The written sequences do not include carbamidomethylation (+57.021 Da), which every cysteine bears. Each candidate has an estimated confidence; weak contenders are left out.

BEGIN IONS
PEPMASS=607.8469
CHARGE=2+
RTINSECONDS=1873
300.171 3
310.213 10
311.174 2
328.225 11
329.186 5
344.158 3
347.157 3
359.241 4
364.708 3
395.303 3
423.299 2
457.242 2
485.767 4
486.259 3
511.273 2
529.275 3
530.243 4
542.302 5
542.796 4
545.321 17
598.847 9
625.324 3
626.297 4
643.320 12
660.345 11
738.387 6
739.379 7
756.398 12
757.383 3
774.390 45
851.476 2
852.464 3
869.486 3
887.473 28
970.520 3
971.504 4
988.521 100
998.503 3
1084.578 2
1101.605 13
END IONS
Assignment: ILTLNDWIAR 99%
Modified residues: none; Elemental formula: C56H91N15O15; Share of listed intensity explained: 76%; Bonds covered: 7 of 9; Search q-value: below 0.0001; Organism: Myxococcus xanthus; Precursor neutral mass: 1213.679 Da; Order not shown by the fragments: I8-R10
Explained peaks:
300.171: WI internal
310.213: b3-H2O
328.225: b3
359.241: y3
423.299: b4-H2O
542.302: y9-H2O++
542.796: y9-NH3++
545.321: y4
598.847: prec-H2O++
643.320: y5-NH3
660.345: y5
774.390: y6
887.473: y7
971.504: y8-NH3
988.521: y8
1084.578: y9-NH3
1101.605: y9

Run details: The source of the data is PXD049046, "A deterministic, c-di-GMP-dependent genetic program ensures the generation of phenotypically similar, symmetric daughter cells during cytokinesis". This sample is of Myxococcus xanthus origin. Sample details: material: cells; treatment: biotin 100 µM and cephalexin 35 µg/ml; time: 4 h; medium: 1% CTT liquid medium; extract: streptavidin enrichment of biotinylated proteins, on-bead tryptic digest. Cleavage enzyme: trypsin. Fragmentation by HCD; spectra measured on Orbitrap Exploris 480.